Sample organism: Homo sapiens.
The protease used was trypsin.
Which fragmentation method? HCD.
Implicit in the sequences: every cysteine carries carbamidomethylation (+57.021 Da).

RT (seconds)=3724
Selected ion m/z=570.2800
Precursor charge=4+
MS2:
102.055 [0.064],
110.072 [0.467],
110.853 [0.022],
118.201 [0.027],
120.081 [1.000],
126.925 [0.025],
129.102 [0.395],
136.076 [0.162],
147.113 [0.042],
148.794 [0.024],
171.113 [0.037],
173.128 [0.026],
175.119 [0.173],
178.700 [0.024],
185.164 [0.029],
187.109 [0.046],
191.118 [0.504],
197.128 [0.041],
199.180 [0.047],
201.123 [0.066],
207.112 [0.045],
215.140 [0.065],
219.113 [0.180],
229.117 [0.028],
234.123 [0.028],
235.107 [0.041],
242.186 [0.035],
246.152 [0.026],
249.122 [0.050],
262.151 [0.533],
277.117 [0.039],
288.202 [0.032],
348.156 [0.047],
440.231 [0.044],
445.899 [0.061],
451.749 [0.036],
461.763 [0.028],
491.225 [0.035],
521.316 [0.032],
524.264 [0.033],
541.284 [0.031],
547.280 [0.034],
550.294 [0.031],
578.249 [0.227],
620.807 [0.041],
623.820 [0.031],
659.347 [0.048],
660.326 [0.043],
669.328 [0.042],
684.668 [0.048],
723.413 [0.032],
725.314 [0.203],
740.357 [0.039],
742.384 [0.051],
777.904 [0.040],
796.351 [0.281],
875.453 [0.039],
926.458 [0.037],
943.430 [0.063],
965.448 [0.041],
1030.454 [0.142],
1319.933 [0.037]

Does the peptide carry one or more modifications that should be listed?
No modifications to list.

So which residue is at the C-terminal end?
The residue is arginine (R).

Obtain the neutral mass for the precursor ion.
2277.091 Da, found by subtracting 1.00728 from the m/z and multiplying the difference by 4.

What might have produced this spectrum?
AFELKGHSAAVHSFAFSNDSR 0.99

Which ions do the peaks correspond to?
ion	m/z
F immonium	120.081
y2	262.151
a2	191.118
H immonium	110.072
y7	796.351
y5	578.249
y6	725.314
b2	219.113
y1	175.119
y9	1030.454
E immonium	102.055
y8	943.430
b13+++	445.899
internal FE-CO	249.122
b13-H2O++	659.347
b3	348.156
internal SF-CO	207.112
y12++	669.328
internal SF	235.107
internal FE	277.117
internal AV	171.113
y4	491.225
internal LK	242.186

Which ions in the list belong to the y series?
y1, y2, y4, y5, y6, y7, y8, y9 and y12.